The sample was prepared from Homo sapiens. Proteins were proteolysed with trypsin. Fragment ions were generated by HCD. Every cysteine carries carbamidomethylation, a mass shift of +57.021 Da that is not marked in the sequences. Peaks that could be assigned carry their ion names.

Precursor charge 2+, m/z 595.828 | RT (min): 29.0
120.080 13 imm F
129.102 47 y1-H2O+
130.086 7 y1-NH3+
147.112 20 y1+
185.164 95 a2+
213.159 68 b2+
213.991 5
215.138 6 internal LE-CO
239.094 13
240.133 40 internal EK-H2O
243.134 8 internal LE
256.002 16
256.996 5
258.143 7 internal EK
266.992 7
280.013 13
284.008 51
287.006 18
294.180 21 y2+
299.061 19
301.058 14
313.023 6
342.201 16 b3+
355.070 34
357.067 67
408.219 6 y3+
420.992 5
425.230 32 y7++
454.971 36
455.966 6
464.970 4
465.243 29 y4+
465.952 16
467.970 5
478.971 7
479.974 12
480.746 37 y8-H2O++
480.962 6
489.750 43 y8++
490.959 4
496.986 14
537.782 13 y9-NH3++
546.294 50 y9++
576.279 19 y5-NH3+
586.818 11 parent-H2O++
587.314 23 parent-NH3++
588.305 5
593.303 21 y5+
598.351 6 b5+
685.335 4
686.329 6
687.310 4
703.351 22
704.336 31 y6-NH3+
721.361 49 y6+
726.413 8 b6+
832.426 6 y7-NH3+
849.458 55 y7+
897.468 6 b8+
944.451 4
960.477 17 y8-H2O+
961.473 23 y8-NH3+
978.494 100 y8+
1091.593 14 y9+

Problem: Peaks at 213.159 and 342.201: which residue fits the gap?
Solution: The interval measures 129.042 and matches glutamate (E), residue mass 129.043.

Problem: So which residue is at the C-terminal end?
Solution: Lysine (K)

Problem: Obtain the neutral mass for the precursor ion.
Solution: 1189.641 Da, where the mass equals 2 times (m/z − 1.00728).

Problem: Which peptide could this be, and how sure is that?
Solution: VLEKQQGNFK
Match probability: 99%
Not ruled out: none

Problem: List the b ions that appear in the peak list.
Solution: b2, b3, b5, b6 and b8.

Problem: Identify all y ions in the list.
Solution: y1, y2, y3, y4, y5, y6, y7, y8 and y9.

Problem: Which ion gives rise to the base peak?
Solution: m/z 978.494 is due to y8+, that is, the last 8 residues (EKQQGNFK), charge 1+.

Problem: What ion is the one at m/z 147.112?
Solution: The ion observed at m/z 147.112 is y1+. It represents the last residue (K), charge 1+.